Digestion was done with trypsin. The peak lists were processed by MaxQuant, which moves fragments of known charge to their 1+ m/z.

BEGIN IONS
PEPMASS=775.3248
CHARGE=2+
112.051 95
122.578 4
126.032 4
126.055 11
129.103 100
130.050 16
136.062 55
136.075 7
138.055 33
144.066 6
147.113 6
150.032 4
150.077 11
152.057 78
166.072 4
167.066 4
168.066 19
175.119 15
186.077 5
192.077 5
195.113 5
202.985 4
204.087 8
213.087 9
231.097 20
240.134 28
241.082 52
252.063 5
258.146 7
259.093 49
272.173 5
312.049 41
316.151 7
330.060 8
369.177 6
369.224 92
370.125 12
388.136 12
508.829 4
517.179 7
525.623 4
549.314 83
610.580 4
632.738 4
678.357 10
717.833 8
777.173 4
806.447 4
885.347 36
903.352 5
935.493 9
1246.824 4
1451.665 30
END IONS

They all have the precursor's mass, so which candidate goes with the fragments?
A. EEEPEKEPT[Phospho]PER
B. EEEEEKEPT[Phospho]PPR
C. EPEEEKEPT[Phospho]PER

B, peptide EEEEEKEPT[Phospho]PPR.

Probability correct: 0.99
Matched peaks:
175.119  y1+ +R
272.173  y2+ +P
369.224  y3+ +P
259.093  b2+ +EE
388.136  b3+ +E
517.179  b4+ +E
903.352  b7+ +EKE
549.314  y5-H3PO4+
678.357  y6-H3PO4+
806.447  y7-H3PO4+
935.493  y8-H3PO4+
241.082  b2-H2O+
370.125  b3-H2O+
885.347  b7-H2O+
231.097  a2+